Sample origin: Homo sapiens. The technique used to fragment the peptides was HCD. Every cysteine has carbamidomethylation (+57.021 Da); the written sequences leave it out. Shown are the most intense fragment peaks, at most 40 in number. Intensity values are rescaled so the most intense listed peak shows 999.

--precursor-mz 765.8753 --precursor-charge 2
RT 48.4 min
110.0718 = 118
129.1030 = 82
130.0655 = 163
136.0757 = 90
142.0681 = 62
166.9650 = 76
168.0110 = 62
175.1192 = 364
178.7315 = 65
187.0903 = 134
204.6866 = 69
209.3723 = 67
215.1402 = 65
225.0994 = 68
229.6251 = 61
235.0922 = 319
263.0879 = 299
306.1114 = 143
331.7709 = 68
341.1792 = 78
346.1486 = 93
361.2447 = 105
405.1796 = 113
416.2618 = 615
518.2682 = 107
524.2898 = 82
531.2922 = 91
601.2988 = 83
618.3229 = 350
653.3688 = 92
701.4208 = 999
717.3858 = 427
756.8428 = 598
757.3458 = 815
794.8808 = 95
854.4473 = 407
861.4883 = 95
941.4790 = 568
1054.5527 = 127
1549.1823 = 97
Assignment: MMVDLSHVSDAVAR 99%
Modifications: none
Calculated mass: 1529.7330 Da
Precursor mass error: +2.0 ppm
Explained intensity: 46%
Cleavages seen: 9 of 13
Protein match: Dipeptidase 2 (DPEP2, Q9H4A9)
Protein positions: 255-268
Taxon: Homo sapiens
Stretches of unproven order: V3-D4, A11-A13
Fragment ions:
y1 175.1192
y4 416.2618
y5 531.2922
y6 618.3229
y7 717.3858
y8 854.4473
y9 941.4790
y10 1054.5527
b2 263.0879
y6-NH3 601.2988
a2 235.0922
internal SH 225.0994
imm. H 110.0718